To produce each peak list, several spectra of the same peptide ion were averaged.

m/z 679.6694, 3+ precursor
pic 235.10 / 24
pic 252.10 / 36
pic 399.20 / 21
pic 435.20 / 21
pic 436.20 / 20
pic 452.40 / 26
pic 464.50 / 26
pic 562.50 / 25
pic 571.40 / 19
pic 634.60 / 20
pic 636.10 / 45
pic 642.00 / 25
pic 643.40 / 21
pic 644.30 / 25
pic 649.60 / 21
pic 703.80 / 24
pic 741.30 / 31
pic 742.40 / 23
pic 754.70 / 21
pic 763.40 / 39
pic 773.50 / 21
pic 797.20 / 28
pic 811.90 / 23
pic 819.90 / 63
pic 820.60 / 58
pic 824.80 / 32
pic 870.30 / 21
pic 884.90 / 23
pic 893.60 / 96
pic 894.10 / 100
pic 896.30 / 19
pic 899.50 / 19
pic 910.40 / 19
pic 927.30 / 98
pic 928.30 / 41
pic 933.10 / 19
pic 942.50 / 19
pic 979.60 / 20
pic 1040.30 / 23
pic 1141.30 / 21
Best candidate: NHFITALVTLGEGNHNYH 99%
Mods: none; Elemental formula: C91H133N27O27; Matched intensity: 47%; Backbone bonds with an ion: 9 of 17; Source protein: Probable acyl-CoA desaturase (SPCC1281.06c, O94523); Organism: Schizosaccharomyces pombe; Order not shown by the fragments: T5-V8, G13-H18
Marked peaks:
pic 235.10 / 24 b2-NH3
pic 252.10 / 36 b2
pic 399.20 / 21 b3 or b7(2+)
pic 435.20 / 21 unassigned
pic 436.20 / 20 unassigned
pic 452.40 / 26 unassigned
pic 464.50 / 26 unassigned
pic 562.50 / 25 unassigned
pic 571.40 / 19 y10(2+)
pic 634.60 / 20 unassigned
pic 636.10 / 45 unassigned
pic 642.00 / 25 y17(3+)
pic 643.40 / 21 unassigned
pic 644.30 / 25 unassigned
pic 649.60 / 21 unassigned
pic 703.80 / 24 y13-H2O(2+)
pic 741.30 / 31 y6
pic 742.40 / 23 unassigned
pic 754.70 / 21 unassigned
pic 763.40 / 39 y14(2+)
pic 773.50 / 21 unassigned
pic 797.20 / 28 unassigned
pic 811.90 / 23 unassigned
pic 819.90 / 63 y15(2+)
pic 820.60 / 58 unassigned
pic 824.80 / 32 unassigned
pic 870.30 / 21 y7
pic 884.90 / 23 y16-NH3(2+) or y16-H2O(2+)
pic 893.60 / 96 y16(2+)
pic 894.10 / 100 unassigned
pic 896.30 / 19 b8
pic 899.50 / 19 unassigned
pic 910.40 / 19 unassigned
pic 927.30 / 98 y8
pic 928.30 / 41 y8+i
pic 933.10 / 19 unassigned
pic 942.50 / 19 unassigned
pic 979.60 / 20 unassigned
pic 1040.30 / 23 y9
pic 1141.30 / 21 unassigned

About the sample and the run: Sample: Schizosaccharomyces pombe. The technique used to fragment the peptides was CID. Fragments were measured at unit resolution, so match them within 0.5 m/z.